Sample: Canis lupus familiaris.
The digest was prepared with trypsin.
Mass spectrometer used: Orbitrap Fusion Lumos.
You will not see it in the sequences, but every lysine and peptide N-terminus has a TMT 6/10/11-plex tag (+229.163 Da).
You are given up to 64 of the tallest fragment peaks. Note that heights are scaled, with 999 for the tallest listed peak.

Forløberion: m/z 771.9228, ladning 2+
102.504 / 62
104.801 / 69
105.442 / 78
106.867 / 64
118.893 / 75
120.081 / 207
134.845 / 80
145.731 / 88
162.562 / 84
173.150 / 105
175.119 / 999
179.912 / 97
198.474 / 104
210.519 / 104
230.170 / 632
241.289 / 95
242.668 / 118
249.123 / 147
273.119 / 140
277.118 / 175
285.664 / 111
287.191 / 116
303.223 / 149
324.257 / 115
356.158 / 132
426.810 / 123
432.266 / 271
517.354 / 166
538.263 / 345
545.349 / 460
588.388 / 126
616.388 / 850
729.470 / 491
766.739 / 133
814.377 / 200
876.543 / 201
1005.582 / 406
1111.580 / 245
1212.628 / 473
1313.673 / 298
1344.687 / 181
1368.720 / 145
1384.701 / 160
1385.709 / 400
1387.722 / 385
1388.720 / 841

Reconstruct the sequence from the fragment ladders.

Given a precursor m/z of 771.9228 and a charge of 2+, the neutral mass equals 1541.831 Da.

y series, read from the C-terminus, starting from water plus a proton (19.018):
y1 175.119: +156.101 = R
y ion 538.263: +363.144 = a gap, not read here
y ion 814.377: +276.114 = possibly E + F (order not shown)
y ion 1111.580: +297.203 = a gap, not read here
y ion 1212.628: +101.048 = T
Going from the last y ion to the whole peptide (MH+): 330.21 = T with the terminal +229.16

b-ion ladder, read starting at the N-terminus, from a single proton (1.007):
b2 432.266: +431.259 = possibly A + M, or C + V, or T + T, after taking off the terminal +229.16 (order not shown)
b3 545.349: +113.083 = L/I
b4 616.388: +71.039 = A
b5 729.470: +113.082 = L/I
b6 876.543: +147.073 = F
b7 1005.582: +129.039 = E
b ion 1368.720: +363.138 = a gap, not read here
MH+ less water exceeds the last b ion by 156.11, corresponding to R

Reading, N- to C-terminus: TTLALFE[gap 363.138]R (unresolved stretches are given as masses). L = Leu or Ile.

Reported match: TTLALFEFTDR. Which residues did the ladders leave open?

363.138: FTD, 363.143 by calculation
Its calculated mass is 1541.829 Da, and the precursor gives 1541.831.

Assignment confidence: 99%
Ion assignments:
175.12: y1
538.26: y4
814.38: y6
1111.58: y9
1212.63: y10
432.27: b2
545.35: b3
616.39: b4
729.47: b5
876.54: b6
1005.58: b7
1368.72: b10
273.12: y2-17
303.22: a1
517.35: a3
249.12: int FT
277.12: int FE
120.08: Imm-F
230.17: tag ion